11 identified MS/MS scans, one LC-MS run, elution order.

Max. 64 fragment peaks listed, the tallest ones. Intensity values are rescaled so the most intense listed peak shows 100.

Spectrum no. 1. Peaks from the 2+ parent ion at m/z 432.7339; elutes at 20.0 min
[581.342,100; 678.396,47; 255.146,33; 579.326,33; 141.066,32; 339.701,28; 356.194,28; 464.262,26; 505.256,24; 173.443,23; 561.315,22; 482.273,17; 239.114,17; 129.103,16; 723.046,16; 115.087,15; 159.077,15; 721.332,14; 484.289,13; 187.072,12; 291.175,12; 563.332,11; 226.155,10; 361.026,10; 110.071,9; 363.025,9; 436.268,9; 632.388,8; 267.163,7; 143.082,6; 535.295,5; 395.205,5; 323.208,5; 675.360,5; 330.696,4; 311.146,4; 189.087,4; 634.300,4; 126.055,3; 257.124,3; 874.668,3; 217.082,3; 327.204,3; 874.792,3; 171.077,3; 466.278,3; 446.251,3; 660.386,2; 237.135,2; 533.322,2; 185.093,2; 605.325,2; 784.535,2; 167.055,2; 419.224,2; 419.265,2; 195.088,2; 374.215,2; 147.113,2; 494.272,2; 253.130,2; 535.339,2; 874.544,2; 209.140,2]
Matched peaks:
255.146: y2 +HV
356.194: y3 +T
484.289: y4 +K
581.342: y5 +P
291.175: y5^2
678.396: y6 +P
339.701: y6^2
187.072: b2 +AD
237.135: y2-18
466.278: y4-18
563.332: y5-18
660.386: y6-18
330.696: y6-18^2
159.077: a2
226.155: PK internal
239.114: TH internal
323.208: PPK internal
327.204: PKT internal
464.262: PKTH internal
561.315: PPKTH internal
110.071: Imm-H
Interpretation: ADPPKTHV
Certainty: 0.95
Precursor mass error: +3.6 ppm

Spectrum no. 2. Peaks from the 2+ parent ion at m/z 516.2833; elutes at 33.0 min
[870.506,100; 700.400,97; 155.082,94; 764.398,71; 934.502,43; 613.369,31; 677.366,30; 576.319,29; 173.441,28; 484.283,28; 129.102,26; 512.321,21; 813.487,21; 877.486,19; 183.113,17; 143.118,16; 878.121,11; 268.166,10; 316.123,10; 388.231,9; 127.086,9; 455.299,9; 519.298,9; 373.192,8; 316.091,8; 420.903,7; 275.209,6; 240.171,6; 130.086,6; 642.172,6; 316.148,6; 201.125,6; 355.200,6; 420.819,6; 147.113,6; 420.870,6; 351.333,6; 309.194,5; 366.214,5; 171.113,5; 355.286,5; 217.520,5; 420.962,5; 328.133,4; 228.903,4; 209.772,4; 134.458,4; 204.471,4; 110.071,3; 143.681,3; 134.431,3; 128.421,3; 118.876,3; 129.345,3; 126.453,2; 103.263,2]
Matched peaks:
147.113: y1 +K
275.209: y2 +K
519.298: y4 +PM[+15.9949]
576.319: y5 +G
677.366: y6 +T
764.398: y7 +S
877.486: y8 +I
934.502: y9 +G
155.082: b2 +PG
268.166: b3 +I
355.200: b4 +S
129.102: y1-18
130.086: y1-17
455.299: y4-64
512.321: y5-64
613.369: y6-64
700.400: y7-64
813.487: y8-64
870.506: y9-64
127.086: a2
240.171: a3
484.283: parent-64^2
373.192: PM[+15.9949]K internal
Interpretation: PGISTGPM[+15.9949]KK
Certainty: 0.99
Precursor mass error: +3.8 ppm

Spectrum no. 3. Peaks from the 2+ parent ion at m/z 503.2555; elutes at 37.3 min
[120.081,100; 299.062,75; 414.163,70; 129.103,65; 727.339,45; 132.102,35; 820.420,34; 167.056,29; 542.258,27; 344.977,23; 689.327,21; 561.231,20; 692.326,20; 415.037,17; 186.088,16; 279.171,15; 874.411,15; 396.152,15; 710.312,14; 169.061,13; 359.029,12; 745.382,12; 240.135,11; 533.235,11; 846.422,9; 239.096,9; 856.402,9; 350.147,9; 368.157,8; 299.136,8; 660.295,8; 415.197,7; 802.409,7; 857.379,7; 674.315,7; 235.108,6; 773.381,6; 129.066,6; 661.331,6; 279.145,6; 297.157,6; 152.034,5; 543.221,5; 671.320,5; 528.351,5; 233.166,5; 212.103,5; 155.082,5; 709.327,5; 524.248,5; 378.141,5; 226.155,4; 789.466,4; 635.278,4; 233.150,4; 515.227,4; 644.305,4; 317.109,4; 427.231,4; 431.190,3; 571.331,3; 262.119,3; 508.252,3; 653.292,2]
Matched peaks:
132.102: y1 +L
279.171: y2 +F
692.326: y7
820.420: y8 +K
186.088: b2 +GQ
727.339: b8
874.411: b9 +F
674.315: y7-18
802.409: y8-18
169.061: b2-17
297.157: b3-17
508.252: b6-17
709.327: b8-18
710.312: b8-17
856.402: b9-18
857.379: b9-17
212.103: PGG internal
299.136: PGGS internal
317.109: GGSD internal
414.163: PGGSD internal
561.231: PGGSDF internal
120.081: Imm-F
Interpretation: GQKPGGSDFL
Certainty: 0.90
Precursor mass error: +3.7 ppm

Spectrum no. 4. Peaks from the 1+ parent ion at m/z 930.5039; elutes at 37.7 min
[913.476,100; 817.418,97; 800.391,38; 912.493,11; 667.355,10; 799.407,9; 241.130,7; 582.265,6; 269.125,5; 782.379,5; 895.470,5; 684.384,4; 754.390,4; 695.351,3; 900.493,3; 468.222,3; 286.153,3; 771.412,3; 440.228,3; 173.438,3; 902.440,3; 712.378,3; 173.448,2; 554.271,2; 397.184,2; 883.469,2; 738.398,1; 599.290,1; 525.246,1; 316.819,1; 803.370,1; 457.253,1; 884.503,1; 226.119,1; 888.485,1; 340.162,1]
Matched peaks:
286.153: b2 +RE
599.290: b7
712.378: b8 +L
799.407: b9 +S
468.222: b5-17
525.246: b6-17
582.265: b7-17
695.351: b8-17
782.379: b9-17
771.412: a9
912.493: parent-18
913.476: parent-17
Interpretation: REAGAGGLSI
Certainty: 0.90
Precursor mass error: +3.8 ppm

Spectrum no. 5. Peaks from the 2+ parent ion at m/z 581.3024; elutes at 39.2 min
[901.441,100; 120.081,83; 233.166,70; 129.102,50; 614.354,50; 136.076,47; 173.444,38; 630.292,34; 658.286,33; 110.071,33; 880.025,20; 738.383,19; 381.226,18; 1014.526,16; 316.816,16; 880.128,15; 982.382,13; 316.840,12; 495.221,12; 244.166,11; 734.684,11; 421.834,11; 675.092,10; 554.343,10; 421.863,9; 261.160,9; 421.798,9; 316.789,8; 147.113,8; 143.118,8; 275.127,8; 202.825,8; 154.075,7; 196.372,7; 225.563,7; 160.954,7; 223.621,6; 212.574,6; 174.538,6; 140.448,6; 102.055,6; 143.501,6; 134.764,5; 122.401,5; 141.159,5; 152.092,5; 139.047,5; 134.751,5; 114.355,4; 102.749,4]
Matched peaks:
147.113: y1 +K
244.166: y2 +P
381.226: y3 +H
738.383: y6 +EEV
901.441: y7 +Y
1014.526: y8 +L
261.160: b2 +FL
129.102: y1-18
233.166: a2
495.221: EEVH internal
102.055: Imm-E
110.071: Imm-H
120.081: Imm-F
136.076: Imm-Y
Interpretation: FLYEEVHPK
Certainty: 0.95
Precursor mass error: +3.1 ppm

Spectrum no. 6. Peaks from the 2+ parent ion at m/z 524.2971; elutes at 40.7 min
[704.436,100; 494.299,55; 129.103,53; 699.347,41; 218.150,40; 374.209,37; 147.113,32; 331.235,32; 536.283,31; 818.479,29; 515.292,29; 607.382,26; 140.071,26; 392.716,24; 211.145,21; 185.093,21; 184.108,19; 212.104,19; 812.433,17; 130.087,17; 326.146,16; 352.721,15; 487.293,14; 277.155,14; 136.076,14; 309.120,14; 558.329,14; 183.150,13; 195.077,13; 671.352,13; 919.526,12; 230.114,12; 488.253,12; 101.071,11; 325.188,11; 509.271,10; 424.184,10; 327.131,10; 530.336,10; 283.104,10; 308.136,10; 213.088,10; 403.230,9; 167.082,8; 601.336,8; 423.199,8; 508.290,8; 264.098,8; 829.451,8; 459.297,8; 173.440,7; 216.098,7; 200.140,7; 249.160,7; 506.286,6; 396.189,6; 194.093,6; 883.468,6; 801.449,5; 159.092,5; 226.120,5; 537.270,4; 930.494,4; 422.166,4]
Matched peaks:
147.113: y1 +K
218.150: y2 +A
331.235: y3 +L
494.299: y4 +Y
607.382: y5 +L
704.436: y6 +P
352.721: y6^2
818.479: y7 +N
919.526: y8 +T
230.114: b2 +QT
129.103: y1-18
130.087: y1-17
200.140: y2-18
801.449: y7-17
212.104: b2-18
213.088: b2-17
326.146: b3-18
327.131: b3-17
423.199: b4-18
424.184: b4-17
536.283: b5-18
537.270: b5-17
699.347: b6-18
812.433: b7-18
883.468: b8-18
101.071: a1
515.292: parent-18^2
183.150: PL-28 internal
211.145: PL internal
216.098: TN internal
249.160: LY-28 internal
277.155: LY internal
325.188: NPL internal
374.209: PLY internal
487.293: PLYL internal
488.253: NPLY internal
558.329: PLYLA internal
136.076: Imm-Y
Interpretation: QTNPLYLAK
Certainty: 0.99
Precursor mass error: +3.4 ppm

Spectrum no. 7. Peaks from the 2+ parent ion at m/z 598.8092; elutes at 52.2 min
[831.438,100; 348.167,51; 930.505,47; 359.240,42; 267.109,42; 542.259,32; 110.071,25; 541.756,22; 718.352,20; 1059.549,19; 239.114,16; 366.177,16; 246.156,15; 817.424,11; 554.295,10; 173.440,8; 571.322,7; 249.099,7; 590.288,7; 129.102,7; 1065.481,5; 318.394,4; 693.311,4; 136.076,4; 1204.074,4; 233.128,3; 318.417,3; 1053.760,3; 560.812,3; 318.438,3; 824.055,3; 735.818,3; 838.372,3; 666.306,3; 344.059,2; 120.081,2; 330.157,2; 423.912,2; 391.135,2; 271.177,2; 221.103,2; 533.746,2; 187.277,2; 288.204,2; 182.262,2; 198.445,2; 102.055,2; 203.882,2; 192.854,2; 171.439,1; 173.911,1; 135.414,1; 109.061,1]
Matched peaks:
288.204: y2 +RI
359.240: y3 +A
571.322: y5 +PD
831.438: y7 +PY
930.505: y8 +V
1059.549: y9 +E
267.109: b2 +HE
366.177: b3 +V
838.372: b7
271.177: y2-17
554.295: y5-17
249.099: b2-18
348.167: b3-18
239.114: a2
590.288: parent-17^2
102.055: Imm-E
110.071: Imm-H
136.076: Imm-Y
Interpretation: HEVPYPDARI
Certainty: 0.99
Precursor mass error: +4.4 ppm

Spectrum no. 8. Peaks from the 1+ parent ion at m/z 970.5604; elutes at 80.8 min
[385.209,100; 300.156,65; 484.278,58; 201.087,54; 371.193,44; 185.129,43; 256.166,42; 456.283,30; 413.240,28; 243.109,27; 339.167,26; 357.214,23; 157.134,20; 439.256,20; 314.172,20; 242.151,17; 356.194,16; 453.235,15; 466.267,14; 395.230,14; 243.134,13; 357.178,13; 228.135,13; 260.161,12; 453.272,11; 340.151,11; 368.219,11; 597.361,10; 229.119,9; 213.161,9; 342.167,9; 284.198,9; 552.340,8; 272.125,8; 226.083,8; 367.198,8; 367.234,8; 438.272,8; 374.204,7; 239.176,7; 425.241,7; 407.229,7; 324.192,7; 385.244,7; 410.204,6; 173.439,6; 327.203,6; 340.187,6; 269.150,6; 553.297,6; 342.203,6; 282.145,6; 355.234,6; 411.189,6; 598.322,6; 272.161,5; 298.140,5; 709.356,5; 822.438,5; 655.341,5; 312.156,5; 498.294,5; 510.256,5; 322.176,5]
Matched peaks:
260.161: y2 +QL
374.204: y3 +N
185.129: b2 +AI
256.166: b3 +A
385.209: b4 +E
484.278: b5 +V
597.361: b6 +L
242.151: y2-18
356.194: y3-18
367.198: b4-18
466.267: b5-18
822.438: b8-17
157.134: a2
357.214: a4
456.283: a5
282.145: AEV-18 internal
300.156: AEV internal
314.172: IAE internal
324.192: EVL-18 internal
327.203: VLN internal
342.203: EVL internal
413.240: IAEV internal
Interpretation: AIAEVLNQL
Certainty: 0.95
Precursor mass error: +3.7 ppm

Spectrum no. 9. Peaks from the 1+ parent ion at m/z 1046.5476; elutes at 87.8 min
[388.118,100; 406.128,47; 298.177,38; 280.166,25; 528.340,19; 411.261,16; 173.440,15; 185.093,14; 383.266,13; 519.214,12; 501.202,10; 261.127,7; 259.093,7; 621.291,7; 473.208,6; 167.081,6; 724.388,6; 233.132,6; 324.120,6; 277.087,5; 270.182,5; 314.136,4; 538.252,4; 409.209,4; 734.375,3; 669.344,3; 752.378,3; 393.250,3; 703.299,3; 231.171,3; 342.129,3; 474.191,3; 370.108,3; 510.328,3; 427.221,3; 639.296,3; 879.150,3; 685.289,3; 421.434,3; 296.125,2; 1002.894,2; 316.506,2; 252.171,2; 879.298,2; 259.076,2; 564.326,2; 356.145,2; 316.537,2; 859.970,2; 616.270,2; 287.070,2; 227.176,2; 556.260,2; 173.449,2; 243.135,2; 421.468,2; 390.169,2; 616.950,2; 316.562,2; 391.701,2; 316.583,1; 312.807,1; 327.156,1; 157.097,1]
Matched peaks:
231.171: y2 +LV
528.340: y5 +PSI
259.093: b2 +EE
406.128: b3 +M[+15.9949]
519.214: b4 +L
616.270: b5 +P
703.299: b6 +S
510.328: y5-18
342.129: b3-64
501.202: b4-18
639.296: b6-64
685.289: b6-18
280.166: LPS-18 internal
298.177: LPS internal
390.169: EM[+15.9949]L internal
411.261: LPSI internal
Interpretation: EEM[+15.9949]LPSILV
Certainty: 0.99
Precursor mass error: +3.6 ppm

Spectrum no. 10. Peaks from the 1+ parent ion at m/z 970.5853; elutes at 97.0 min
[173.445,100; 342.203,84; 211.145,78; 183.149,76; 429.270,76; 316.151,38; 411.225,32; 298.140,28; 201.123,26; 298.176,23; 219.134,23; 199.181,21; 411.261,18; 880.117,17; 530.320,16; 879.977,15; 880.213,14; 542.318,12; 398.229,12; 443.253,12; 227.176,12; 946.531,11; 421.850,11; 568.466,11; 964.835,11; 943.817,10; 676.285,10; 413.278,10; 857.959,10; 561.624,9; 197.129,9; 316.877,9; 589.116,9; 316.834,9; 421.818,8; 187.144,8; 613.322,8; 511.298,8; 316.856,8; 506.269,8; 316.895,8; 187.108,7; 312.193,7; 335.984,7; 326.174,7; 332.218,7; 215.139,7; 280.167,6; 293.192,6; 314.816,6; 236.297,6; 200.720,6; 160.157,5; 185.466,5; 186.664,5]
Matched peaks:
219.134: y2 +SL
332.218: y3 +L
429.270: y4 +P
530.320: y5 +T
227.176: b2 +LL
342.203: b3 +D
542.318: b5 +VT
201.123: y2-18
411.261: y4-18
199.181: a2
280.167: VTP-18 internal
298.140: DVT-18 internal
298.176: VTP internal
312.193: TPL internal
316.151: DVT internal
Interpretation: LLDVTPLSL
Certainty: 0.95
Precursor mass error: +3.5 ppm

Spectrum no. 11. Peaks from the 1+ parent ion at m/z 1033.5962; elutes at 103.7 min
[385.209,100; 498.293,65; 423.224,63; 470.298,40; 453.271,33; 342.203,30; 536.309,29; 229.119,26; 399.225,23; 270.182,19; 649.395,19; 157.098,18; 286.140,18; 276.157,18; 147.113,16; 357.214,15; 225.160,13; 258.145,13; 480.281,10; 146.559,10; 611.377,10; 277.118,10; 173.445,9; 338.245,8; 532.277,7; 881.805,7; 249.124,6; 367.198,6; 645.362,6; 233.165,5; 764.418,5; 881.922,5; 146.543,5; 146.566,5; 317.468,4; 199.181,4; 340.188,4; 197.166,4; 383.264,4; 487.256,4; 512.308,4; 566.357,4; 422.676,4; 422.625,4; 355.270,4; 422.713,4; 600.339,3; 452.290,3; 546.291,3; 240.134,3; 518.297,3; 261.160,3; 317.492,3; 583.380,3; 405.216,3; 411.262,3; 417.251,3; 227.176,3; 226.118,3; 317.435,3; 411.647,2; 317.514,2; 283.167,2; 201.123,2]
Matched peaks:
147.113: y1 +K
276.157: y2 +E
423.224: y3 +F
536.309: y4 +I
649.395: y5 +L
764.418: y6 +D
157.098: b2 +GV
270.182: b3 +I
385.209: b4 +D
498.293: b5 +L
611.377: b6 +I
258.145: y2-18
405.216: y3-18
518.297: y4-18
367.198: b4-18
480.281: b5-18
357.214: a4
470.298: a5
583.380: a6
199.181: LI-28 internal
201.123: ID-28 internal
227.176: LI internal
229.119: ID internal
233.165: IF-28 internal
249.124: FE-28 internal
261.160: IF internal
277.118: FE internal
342.203: IDL internal
Interpretation: GVIDLIFEK
Certainty: 0.99
Precursor mass error: +3.3 ppm

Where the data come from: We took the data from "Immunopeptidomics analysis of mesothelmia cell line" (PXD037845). The analysed material came from Homo sapiens. The peptides went into the measurement without being digested by a protease. Measured on Orbitrap Fusion.